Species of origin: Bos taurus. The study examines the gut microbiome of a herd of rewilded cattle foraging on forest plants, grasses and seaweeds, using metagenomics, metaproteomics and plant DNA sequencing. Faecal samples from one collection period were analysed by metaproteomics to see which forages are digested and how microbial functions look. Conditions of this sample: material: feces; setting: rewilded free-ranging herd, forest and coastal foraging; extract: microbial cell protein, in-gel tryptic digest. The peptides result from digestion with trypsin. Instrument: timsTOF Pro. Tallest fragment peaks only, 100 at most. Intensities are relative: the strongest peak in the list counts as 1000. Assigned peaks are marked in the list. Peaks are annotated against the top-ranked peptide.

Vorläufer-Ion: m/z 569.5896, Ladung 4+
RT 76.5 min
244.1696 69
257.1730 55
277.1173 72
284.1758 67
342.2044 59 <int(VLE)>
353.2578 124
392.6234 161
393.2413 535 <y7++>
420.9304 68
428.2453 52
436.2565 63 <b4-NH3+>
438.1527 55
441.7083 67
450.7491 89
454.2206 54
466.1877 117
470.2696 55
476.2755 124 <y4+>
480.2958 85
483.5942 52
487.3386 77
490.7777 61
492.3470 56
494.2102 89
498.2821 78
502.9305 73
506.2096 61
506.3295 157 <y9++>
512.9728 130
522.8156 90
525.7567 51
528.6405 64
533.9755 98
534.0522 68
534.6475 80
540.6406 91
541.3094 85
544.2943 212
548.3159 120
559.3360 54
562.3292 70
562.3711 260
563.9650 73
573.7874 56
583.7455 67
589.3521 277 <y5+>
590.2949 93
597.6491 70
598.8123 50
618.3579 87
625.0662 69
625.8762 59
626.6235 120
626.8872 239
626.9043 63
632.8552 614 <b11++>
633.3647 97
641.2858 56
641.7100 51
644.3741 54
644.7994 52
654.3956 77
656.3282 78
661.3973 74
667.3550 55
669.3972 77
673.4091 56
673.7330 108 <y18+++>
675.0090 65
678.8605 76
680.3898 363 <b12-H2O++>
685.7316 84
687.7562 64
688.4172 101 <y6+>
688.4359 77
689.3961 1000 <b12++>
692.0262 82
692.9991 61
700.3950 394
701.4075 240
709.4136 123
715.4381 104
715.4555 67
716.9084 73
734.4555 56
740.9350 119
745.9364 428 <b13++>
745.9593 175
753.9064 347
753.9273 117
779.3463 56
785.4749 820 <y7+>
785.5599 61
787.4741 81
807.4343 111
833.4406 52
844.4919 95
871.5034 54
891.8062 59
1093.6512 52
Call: [Carbamidomethyl]-AKPVLEDLRQGLLPVLESLK (30%)